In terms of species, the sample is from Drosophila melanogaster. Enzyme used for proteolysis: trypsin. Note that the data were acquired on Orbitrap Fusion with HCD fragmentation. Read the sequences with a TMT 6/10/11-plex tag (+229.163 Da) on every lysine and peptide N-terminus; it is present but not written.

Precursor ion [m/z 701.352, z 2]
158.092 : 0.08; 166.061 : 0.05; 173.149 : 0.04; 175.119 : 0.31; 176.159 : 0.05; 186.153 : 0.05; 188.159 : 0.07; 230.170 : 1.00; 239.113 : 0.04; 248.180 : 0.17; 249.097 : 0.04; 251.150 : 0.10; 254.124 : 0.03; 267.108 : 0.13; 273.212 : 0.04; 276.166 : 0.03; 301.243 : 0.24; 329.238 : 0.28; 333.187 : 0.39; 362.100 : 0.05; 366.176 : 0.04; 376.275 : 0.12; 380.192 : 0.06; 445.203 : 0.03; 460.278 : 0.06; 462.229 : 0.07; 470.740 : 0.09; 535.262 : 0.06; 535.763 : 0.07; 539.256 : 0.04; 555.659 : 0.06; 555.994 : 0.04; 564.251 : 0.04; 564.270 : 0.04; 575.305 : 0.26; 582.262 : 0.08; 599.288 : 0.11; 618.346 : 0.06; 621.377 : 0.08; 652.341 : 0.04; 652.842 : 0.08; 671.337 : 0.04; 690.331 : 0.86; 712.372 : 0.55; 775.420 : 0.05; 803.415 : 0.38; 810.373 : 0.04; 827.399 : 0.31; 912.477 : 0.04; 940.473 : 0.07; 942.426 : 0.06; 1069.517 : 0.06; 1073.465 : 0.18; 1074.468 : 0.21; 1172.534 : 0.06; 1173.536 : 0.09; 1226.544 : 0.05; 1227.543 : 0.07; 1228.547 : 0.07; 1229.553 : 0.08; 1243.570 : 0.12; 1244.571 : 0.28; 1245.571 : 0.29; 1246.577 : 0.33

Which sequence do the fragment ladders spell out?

Charge 2+ and m/z 701.352 put the neutral mass of the precursor at 1400.689 Da.

y-ion ladder, read starting at the C-terminus, from H2O plus a proton (19.018):
y1 175.119: +156.101 = R
y2 276.166: +101.047 = T
y3 333.187: +57.021 = G
y4 462.229: +129.042 = E
y5 599.288: +137.059 = H
y6 712.372: +113.084 = L/I
y7 827.399: +115.027 = D
y8 942.426: +115.027 = D
y9 1073.465: +131.039 = M
From the last y ion to the whole peptide (MH+): 328.23 = V with the terminal +229.16

From a start of one proton (1.007), the b ions read from the N-terminal end:
b1 329.238: +328.231 = V with the terminal +229.16
b2 460.278: +131.040 = M
b3 575.305: +115.027 = D
b4 690.331: +115.026 = D
b5 803.415: +113.084 = L/I
b6 940.473: +137.058 = H
b7 1069.517: +129.044 = E
Difference between MH+ less water and the last b ion: 314.17 = a gap of unknown composition

The peptide VMDDIHEGTR is the match, with a theoretical mass of 1400.692 Da. The steps do not tell L from I, so the letters chosen there are not shown by the ladders.

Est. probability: 99%
Assigned peaks: 158.092 -> y1-NH3; 175.119 -> y1; 230.170 -> intact tag; 239.113 -> int. HE-CO; 249.097 -> int. HE-H2O; 251.150 -> int. IH; 267.108 -> int. HE; 276.166 -> y2; 301.243 -> a1; 329.238 -> b1; 333.187 -> y3; 362.100 -> int. MDD; 366.176 -> int. DIH; 380.192 -> int. IHE; 445.203 -> y4-NH3; 460.278 -> b2; 462.229 -> y4; 470.740 -> b6++; 535.262 -> b7++; 535.763 -> b7++ 13C; 575.305 -> b3; 582.262 -> y5-NH3; 599.288 -> y5; 690.331 -> b4; 712.372 -> y6; 775.420 -> a5; 803.415 -> b5; 810.373 -> y7-NH3; 827.399 -> y7; 912.477 -> a6; 940.473 -> b6; 942.426 -> y8; 1069.517 -> b7; 1073.465 -> y9; 1074.468 -> y9 13C